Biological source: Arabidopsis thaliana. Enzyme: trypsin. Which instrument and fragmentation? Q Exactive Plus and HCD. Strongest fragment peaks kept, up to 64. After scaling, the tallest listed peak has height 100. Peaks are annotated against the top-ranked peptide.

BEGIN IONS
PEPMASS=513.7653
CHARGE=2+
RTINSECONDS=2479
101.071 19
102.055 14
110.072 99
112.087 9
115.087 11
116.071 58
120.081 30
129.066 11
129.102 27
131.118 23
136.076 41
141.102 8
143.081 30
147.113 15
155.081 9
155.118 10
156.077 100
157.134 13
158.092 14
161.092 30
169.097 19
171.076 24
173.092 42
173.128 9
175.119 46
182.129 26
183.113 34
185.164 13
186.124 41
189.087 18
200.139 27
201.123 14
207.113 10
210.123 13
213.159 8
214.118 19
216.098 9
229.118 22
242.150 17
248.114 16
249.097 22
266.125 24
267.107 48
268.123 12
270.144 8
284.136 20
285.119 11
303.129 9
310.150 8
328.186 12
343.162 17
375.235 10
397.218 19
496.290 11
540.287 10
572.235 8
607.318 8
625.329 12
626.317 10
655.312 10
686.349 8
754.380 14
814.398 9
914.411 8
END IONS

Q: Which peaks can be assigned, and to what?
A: 156.077 = y1, 284.136 = y2, 397.218 = y3, 496.290 = y4, 625.329 = y5, 189.087 = b2, 303.129 = b3, 266.125 = y2-H2O, 267.107 = y2-NH3, 607.318 = y5-H2O, 171.076 = b2-H2O, 285.119 = b3-H2O, 161.092 = a2, 328.186 = int. VEV, 343.162 = int. NVE, 101.071 = imm. Q, 102.055 = imm. E, 110.072 = imm. H

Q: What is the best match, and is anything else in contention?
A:
1) STNVEVIQH - high, 99%